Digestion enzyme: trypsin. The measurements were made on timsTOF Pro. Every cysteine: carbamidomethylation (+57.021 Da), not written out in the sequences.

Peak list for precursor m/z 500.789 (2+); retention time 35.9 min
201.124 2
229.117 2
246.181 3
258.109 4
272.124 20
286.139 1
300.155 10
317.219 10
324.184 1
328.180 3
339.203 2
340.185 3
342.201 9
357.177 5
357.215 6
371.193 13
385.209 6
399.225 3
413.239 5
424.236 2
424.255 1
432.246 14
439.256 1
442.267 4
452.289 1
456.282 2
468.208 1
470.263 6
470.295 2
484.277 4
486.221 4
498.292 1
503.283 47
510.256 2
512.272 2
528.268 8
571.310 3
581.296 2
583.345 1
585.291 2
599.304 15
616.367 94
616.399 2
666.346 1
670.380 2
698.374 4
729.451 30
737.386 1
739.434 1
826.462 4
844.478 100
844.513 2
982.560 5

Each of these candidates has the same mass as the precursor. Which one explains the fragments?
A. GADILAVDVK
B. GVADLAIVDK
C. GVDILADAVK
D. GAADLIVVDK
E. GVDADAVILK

Chosen: C (GVDILADAVK).

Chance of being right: 99%
Fragment assignments:
y_8 844.478
y_6 616.367
y_5 503.283
y_7 729.451
b_3 272.124
y_4 432.246
LADA internal 371.193
LAD internal 300.155
y_3 317.219
DIL internal 342.201
a_4 357.215
b_4 385.209
DILA internal 413.239
ADAV internal 357.177
y_8-H2O 826.462
ADA internal 258.109
y_2 246.181
DI internal 229.117
a_5 470.295
DI-CO internal 201.124
b_5 498.292
DAV internal 286.139
b_7-H2O 666.346
b_8-H2O 737.386